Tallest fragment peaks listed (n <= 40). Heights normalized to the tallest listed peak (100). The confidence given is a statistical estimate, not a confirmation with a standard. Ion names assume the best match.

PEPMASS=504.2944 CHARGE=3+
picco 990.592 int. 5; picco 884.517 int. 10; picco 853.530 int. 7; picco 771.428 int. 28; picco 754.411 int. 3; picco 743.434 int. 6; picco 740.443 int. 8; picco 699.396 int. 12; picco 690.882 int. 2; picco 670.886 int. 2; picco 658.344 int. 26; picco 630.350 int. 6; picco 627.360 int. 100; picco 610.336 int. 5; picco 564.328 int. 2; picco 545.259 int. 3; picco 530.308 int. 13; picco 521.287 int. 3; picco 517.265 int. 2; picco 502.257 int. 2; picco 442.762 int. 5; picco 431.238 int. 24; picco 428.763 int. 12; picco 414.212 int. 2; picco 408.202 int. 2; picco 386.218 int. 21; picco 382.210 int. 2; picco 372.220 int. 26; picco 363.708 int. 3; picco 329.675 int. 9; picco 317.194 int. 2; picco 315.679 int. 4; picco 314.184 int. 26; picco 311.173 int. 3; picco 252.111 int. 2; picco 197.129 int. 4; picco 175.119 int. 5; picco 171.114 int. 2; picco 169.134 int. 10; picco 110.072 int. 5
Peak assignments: 175.12 -> y1 | 317.19 -> y3 | 431.24 -> y4 | 530.31 -> y5 | 627.36 -> y6 | 314.18 -> y6 2+ | 740.44 -> y7 | 853.53 -> y8 | 990.59 -> y9 | 564.33 -> y10 2+ | 670.89 -> y12 2+ | 699.40 -> y13 2+ | 171.11 -> b2 | 521.29 -> b5 | 658.34 -> b6 | 329.68 -> b6 2+ | 771.43 -> b7 | 386.22 -> b7 2+ | 884.52 -> b8 | 442.76 -> b8 2+ | 414.21 -> y4-NH3 | 610.34 -> y6-NH3 | 690.88 -> y13-NH3 2+ | 754.41 -> b7-NH3 | 630.35 -> a6 | 743.43 -> a7 | 169.13 -> PV-CO internal | 197.13 -> PV internal | 252.11 -> NH internal | 311.17 -> PVN internal | 382.21 -> PVNA internal | 408.20 -> GVNH internal | 502.26 -> NHHL internal | 110.07 -> Imm-H
Matches:
1. LGVNHHLIPVNAAR	99%
Calculated monoisotopic mass: 1509.8528 Da; Precursor mass error: +5.6 ppm; Intensity explained: 88%; Backbone bonds with an ion: 11 of 13; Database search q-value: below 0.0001; Measured neutral mass: 1509.861 Da; Residues the ladder does not order: V3-N4

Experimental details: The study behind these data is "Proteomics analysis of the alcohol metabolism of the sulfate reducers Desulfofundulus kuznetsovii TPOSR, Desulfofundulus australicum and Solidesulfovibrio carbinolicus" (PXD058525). Proteolysis: trypsin. How were the spectra acquired? On Orbitrap Exploris 480, using HCD.